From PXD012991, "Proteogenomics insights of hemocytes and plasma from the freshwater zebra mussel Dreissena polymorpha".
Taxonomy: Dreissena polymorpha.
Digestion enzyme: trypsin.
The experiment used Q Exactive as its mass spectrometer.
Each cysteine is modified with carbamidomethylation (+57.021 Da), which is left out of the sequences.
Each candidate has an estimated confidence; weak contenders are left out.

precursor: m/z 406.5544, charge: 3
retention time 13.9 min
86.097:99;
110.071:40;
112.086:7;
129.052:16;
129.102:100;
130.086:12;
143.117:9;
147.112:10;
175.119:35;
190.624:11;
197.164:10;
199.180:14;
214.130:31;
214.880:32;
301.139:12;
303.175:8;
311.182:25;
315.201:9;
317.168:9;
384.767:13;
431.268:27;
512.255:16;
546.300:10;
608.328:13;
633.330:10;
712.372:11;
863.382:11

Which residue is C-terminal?
K = lysine.

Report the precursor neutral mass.
Using (m/z − 1.00728) × 3, the mass is 1216.641 Da.

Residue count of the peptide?
It has 10 residues.

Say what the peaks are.
y1 = 147.112 | y3 = 431.268 | y4 = 546.300 | y5 = 633.330 | y5²⁺ = 317.168 | y7 = 863.382 | y1-H2O = 129.102 | y1-NH3 = 130.086 | L/I immonium = 86.097 | R-NH3 immonium = 112.086

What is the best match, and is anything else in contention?
KLLDDSDQRK
Confidence: 99%
Close rivals: none

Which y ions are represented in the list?
y1, y3, y4, y5 and y7.

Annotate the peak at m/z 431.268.
For m/z 431.268, the assignment is y3: the last 3 residues (QRK), charge 1+.